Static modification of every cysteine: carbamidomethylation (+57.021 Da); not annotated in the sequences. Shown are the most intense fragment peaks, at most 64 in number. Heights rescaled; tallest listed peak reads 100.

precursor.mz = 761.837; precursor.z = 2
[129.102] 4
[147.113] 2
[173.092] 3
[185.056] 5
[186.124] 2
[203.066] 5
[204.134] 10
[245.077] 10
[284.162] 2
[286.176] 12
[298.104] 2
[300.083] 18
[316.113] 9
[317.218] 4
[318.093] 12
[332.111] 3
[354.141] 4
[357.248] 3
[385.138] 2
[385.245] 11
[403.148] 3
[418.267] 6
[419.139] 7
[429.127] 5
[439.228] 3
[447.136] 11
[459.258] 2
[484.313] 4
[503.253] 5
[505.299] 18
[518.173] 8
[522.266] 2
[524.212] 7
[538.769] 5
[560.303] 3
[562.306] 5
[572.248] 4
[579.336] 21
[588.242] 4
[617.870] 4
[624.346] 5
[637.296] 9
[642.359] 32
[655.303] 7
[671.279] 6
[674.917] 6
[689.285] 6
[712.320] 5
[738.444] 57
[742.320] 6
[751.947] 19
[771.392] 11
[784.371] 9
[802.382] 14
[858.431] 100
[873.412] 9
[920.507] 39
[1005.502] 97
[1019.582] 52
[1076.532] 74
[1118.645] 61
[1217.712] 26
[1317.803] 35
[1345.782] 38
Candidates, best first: {"DSDEAFSEHSTLGK": "secure, 99%"}
Mods: none; Elemental formula: C63H95N17O27; Calculated mass: 1521.6583 Da; Matched intensity: 49%; Bond coverage: 12 of 13; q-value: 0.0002; Residues whose order the peaks leave open: D1-S2
Peaks accounted for:
[129.102] 4 (y1-H2O)
[147.113] 2 (y1)
[173.092] 3 (?)
[185.056] 5 (b2-H2O)
[186.124] 2 (y2-H2O)
[203.066] 5 (b2)
[204.134] 10 (y2)
[245.077] 10 (int. DE)
[284.162] 2 (?)
[286.176] 12 (?)
[298.104] 2 (int. DEA-H2O)
[300.083] 18 (b3-H2O)
[316.113] 9 (int. DEA)
[317.218] 4 (y3)
[318.093] 12 (b3)
[332.111] 3 (int. SDE)
[354.141] 4 (int. SEH)
[357.248] 3 (?)
[385.138] 2 (?)
[385.245] 11 (?)
[403.148] 3 (int. SDEA)
[418.267] 6 (y4)
[419.139] 7 (a4)
[429.127] 5 (b4-H2O)
[439.228] 3 (int. HSTL)
[447.136] 11 (b4)
[459.258] 2 (?)
[484.313] 4 (?)
[503.253] 5 (y9 2+)
[505.299] 18 (y5)
[518.173] 8 (b5)
[522.266] 2 (?)
[524.212] 7 (?)
[538.769] 5 (y10 2+)
[560.303] 3 (?)
[562.306] 5 (?)
[572.248] 4 (?)
[579.336] 21 (?)
[588.242] 4 (?)
[617.870] 4 (?)
[624.346] 5 (y6-H2O)
[637.296] 9 (?)
[642.359] 32 (y6)
[655.303] 7 (?)
[671.279] 6 (?)
[674.917] 6 (?)
[689.285] 6 (?)
[712.320] 5 (?)
[738.444] 57 (?)
[742.320] 6 (?)
[751.947] 19 (?)
[771.392] 11 (y7)
[784.371] 9 (?)
[802.382] 14 (?)
[858.431] 100 (y8)
[873.412] 9 (?)
[920.507] 39 (?)
[1005.502] 97 (y9)
[1019.582] 52 (?)
[1076.532] 74 (y10)
[1118.645] 61 (?)
[1217.712] 26 (?)
[1317.803] 35 (?)
[1345.782] 38 (?)

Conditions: Source species: Polytomella sp. SAG 198.80. The sample: strain: SAG 198.80; material: cells; medium: HBP medium with butyrate (1 gC/L); time: exponential growth phase. Proteolytic enzyme: trypsin. Instrument | Q Exactive HF.